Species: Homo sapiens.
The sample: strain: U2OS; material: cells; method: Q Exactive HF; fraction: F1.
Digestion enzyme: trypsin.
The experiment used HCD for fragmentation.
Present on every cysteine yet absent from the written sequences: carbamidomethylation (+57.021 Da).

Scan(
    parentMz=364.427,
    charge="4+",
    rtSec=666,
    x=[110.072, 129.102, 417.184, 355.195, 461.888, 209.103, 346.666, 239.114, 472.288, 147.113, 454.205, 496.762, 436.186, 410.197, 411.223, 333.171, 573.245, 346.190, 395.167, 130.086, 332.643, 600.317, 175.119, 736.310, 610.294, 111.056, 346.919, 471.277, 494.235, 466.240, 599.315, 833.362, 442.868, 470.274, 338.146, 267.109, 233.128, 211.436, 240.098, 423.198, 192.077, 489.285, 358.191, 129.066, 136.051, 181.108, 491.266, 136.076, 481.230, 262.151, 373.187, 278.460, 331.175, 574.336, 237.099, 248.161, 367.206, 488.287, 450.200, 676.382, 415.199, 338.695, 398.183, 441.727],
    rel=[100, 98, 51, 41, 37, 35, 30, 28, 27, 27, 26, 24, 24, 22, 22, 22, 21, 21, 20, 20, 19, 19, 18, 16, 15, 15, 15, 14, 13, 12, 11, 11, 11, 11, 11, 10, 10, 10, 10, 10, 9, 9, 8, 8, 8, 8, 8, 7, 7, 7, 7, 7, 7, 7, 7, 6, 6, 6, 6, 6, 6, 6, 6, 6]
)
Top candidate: AHEGVKPYHCEK
Probability correct: 99%
Modified residues: only the fixed ones; Calculated mass: 1453.6772 Da; Source protein: Zinc finger protein 668 (ZNF668, Q96K58); Species: Homo sapiens; Neutral mass: 1453.679 Da; Residues whose order the peaks leave open: C10-E11
Fragment annotation:
147.113	y1
436.186	y3
573.245	y4
736.310	y5
833.362	y6
417.184	y6++
278.460	y6+++
481.230	y7++
373.187	y9+++
461.888	y11+++
346.666	y11++++
209.103	b2
338.146	b3
395.167	b4
494.235	b5
441.727	b8++
129.102	y1-H2O
130.086	y1-NH3
181.108	a2
466.240	a5
398.183	PYH internal
423.198	HEGV internal
488.287	VKPY internal
110.072	immonium H
136.076	immonium Y
346.919	y11++++ isotope